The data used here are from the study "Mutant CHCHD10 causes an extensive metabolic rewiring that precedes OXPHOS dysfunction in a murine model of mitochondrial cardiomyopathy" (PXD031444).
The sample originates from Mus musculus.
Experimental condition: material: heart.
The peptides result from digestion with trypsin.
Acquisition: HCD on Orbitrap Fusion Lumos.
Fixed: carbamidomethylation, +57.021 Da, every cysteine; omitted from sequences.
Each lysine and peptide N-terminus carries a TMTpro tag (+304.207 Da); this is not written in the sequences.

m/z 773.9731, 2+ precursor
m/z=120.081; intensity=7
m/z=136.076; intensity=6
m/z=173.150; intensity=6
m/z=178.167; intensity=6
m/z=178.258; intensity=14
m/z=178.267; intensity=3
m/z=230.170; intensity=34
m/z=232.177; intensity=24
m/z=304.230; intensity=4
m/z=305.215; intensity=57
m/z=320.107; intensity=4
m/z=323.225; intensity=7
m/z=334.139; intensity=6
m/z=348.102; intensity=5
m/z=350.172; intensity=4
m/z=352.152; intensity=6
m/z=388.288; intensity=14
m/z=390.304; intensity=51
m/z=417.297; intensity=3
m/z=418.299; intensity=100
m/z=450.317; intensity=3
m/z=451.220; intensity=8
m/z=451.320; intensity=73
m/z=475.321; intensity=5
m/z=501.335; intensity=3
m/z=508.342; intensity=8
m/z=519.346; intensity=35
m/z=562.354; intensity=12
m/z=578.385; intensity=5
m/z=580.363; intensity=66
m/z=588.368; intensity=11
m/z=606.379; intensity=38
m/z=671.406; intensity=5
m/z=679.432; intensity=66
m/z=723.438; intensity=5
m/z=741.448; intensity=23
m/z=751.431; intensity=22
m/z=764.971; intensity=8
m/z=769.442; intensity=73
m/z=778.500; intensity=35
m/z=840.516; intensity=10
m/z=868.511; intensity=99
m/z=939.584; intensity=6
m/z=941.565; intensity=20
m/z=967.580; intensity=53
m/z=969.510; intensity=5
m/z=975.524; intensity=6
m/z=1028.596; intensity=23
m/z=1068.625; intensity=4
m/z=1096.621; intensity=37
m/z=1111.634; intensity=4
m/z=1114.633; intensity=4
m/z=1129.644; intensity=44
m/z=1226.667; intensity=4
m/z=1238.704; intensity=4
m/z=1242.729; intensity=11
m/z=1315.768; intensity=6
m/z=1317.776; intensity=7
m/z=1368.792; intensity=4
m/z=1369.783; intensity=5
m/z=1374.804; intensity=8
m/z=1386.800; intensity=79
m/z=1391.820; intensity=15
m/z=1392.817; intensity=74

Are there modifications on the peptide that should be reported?
No, none.

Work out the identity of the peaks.
451.320 [y1], 580.363 [y2], 679.432 [y3], 778.500 [y4], 941.565 [y5], 1028.596 [y6], 1129.644 [y7], 418.299 [b1], 519.346 [b2], 606.379 [b3], 769.442 [b4], 868.511 [b5], 967.580 [b6], 1096.621 [b7], 562.354 [y2-H2O], 1111.634 [y7-H2O], 501.335 [b2-H2O], 588.368 [b3-H2O], 751.431 [b4-H2O], 390.304 [a1], 578.385 [a3], 741.448 [a4], 840.516 [a5], 939.584 [a6], 1068.625 [a7], 764.971 [parent-H2O²⁺], 334.139 [internal TSY-H2O], 350.172 [internal SYV], 352.152 [internal TSY], 451.220 [internal TSYV], 136.076 [imm. Y], 305.215 [whole tag]

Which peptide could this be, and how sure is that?
ITSYVVEK (secure, 99%)

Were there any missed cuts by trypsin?
Zero missed sites.

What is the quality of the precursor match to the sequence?
The expected m/z is 773.9704, making the error +3.4 ppm.

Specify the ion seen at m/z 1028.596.
Peak m/z 1028.596 -> y6: the last 6 residues (SYVVEK), charge 1+.